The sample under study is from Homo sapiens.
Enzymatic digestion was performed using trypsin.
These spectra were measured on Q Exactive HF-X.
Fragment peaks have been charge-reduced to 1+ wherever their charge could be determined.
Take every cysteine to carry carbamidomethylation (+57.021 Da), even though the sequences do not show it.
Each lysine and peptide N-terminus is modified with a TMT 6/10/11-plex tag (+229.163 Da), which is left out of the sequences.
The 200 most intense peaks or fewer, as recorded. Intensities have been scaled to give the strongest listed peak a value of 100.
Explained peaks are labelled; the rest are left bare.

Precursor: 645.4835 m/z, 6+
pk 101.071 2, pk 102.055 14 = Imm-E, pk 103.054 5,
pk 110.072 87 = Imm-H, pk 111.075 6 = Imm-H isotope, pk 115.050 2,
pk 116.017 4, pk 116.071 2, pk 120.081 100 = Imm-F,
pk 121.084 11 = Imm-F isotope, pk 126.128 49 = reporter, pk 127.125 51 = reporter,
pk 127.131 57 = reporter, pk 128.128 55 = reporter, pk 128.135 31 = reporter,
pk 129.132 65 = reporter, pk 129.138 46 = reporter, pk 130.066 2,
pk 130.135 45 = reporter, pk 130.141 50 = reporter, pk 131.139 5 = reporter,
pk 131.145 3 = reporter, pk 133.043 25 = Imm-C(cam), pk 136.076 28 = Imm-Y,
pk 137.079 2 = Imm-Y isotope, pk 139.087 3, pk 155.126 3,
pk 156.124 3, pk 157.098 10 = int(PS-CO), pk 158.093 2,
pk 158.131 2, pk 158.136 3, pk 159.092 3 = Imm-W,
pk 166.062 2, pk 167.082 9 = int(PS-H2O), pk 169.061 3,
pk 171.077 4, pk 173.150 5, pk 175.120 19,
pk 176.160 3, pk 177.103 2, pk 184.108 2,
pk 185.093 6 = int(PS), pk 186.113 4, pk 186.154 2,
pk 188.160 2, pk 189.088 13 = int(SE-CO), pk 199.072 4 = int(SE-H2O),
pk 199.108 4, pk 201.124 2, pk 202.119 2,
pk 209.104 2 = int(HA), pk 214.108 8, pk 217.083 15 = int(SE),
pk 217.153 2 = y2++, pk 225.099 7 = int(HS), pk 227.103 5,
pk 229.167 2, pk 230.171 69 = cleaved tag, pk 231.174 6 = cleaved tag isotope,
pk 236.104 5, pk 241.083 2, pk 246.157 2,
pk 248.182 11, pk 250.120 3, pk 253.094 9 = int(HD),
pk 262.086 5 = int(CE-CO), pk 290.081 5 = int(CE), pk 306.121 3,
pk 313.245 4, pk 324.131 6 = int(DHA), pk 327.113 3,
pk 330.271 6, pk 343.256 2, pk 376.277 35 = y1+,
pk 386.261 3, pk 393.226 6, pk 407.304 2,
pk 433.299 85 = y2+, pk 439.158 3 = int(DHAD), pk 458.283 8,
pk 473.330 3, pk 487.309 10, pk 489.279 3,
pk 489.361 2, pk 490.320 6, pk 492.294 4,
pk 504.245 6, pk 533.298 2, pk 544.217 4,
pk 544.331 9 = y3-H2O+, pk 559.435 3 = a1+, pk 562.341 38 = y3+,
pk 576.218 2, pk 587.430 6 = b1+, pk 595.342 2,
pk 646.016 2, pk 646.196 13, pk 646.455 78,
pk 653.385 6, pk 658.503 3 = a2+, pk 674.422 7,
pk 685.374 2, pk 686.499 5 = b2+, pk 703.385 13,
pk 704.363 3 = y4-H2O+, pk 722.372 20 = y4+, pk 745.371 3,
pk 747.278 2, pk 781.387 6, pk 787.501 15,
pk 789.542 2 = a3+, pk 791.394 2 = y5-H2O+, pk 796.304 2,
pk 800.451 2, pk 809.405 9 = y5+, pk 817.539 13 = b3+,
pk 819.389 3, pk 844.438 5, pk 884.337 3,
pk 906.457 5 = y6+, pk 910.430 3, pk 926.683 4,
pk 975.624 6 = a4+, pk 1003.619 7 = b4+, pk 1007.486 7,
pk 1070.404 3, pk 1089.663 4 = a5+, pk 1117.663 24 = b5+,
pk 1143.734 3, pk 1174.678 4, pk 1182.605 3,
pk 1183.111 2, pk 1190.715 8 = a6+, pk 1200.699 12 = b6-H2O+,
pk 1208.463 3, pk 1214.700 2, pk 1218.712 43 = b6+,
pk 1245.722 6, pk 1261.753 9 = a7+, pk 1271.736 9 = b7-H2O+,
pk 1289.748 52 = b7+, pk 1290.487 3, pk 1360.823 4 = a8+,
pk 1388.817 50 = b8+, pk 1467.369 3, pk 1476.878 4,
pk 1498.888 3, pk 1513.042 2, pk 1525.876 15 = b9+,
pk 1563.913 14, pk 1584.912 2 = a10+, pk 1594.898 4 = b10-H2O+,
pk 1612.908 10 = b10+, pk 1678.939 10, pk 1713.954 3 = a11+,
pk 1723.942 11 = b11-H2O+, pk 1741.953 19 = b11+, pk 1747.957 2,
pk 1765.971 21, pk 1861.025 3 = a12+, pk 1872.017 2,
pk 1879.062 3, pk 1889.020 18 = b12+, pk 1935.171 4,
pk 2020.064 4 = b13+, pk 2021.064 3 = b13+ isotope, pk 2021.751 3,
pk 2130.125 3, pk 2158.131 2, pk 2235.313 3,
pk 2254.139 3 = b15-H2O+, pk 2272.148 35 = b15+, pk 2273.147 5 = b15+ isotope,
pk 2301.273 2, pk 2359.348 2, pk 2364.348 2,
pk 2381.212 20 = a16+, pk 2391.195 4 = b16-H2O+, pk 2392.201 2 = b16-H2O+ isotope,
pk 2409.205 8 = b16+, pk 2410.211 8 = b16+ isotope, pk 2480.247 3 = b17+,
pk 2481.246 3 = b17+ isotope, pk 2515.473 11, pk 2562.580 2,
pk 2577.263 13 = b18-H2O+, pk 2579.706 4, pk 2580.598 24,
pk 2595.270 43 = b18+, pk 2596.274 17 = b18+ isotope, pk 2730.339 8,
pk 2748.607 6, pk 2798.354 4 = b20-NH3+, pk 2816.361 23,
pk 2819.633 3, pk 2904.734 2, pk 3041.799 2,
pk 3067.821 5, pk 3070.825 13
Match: KVMWNTAVHSEFMHDHADYGFPSCEGK - 99%
Modifications: only the fixed ones | Chemical formula: C164[13C]12H258N41[15N]3O48S3 | Theoretical neutral mass: 3866.8576 Da | Precursor mass error: -0.1 ppm | Bond coverage: 23 of 26 | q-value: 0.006 | Measured neutral mass: 3866.857 Da | Stretches of unproven order: H14-D15, Y19-F21